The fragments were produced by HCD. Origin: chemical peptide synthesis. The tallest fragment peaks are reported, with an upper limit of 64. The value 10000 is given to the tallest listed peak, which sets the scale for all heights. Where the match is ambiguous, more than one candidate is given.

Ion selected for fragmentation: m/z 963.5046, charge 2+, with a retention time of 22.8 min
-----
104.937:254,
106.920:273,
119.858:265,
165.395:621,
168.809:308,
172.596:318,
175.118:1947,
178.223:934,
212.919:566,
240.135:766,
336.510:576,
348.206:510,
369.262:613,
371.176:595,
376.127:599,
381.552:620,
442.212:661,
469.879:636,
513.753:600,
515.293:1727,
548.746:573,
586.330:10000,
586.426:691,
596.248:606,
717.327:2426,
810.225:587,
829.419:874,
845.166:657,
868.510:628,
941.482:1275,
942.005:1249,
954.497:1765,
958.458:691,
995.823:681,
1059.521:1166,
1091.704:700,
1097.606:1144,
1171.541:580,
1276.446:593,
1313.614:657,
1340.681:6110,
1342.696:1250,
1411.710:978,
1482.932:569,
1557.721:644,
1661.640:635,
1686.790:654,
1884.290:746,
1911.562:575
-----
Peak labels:
175.12: y1 +R
515.29: y5
586.33: y6 +A
829.42: y8 +QD
958.46: y9 +E
1059.52: y10 +T
1557.72: y14
369.26: b3 +VLR
1097.61: b9
1340.68: b11 +QD
1411.71: b12 +A
954.50: precursor-H2O²⁺
240.14: internal-APA
Best match: VLREQLQTEQDAPAATR 90%
Elemental formula: C80H136N26O29
Monoisotopic mass: 1924.9967 Da
Matched intensity: 54%
Bonds covered: 7 of 16
Measured neutral mass: 1924.995 Da